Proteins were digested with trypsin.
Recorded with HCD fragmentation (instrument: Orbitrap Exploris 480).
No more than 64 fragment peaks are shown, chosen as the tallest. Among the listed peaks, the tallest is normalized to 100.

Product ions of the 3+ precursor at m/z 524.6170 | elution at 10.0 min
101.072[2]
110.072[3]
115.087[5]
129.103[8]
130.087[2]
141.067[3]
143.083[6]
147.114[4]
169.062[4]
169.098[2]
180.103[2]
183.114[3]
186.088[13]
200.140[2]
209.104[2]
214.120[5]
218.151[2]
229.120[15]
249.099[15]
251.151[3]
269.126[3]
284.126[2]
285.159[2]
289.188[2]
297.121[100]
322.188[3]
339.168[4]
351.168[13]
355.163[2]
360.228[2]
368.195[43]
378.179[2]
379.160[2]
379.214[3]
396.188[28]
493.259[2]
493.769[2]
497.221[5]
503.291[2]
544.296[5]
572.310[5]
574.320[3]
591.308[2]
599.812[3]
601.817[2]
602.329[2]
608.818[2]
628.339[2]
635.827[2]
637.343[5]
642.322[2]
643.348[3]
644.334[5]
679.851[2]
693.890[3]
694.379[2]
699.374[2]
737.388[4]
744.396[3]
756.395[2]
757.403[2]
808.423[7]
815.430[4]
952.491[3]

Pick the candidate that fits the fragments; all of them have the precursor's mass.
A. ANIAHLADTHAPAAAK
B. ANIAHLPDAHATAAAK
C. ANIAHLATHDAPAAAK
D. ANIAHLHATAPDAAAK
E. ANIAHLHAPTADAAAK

D fits best. Count the b and y ions that match: 10 for A, 10 for B, 11 for C, 16 for D and 14 for E.

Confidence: secure, 99%
Peaks accounted for: 110.072 imm(H), 129.103 y1-18, 130.087 y1-17, 147.114 y1, 169.062 b2-17, 186.088 b2, 200.140 y2-18, 214.120 internal AAA, 218.151 y2, 229.120 y5-18^2, 284.126 internal APD, 289.188 y3, 322.188 internal IAH, 355.163 internal APDA, 360.228 y4, 379.214 b7^2, 572.310 y6, 601.817 y12^2, 628.339 y13-18^2, 637.343 y13^2, 642.322 b13^2, 643.348 y7, 693.890 y14^2, 744.396 y8, 757.403 b7, 815.430 y9, 952.491 y10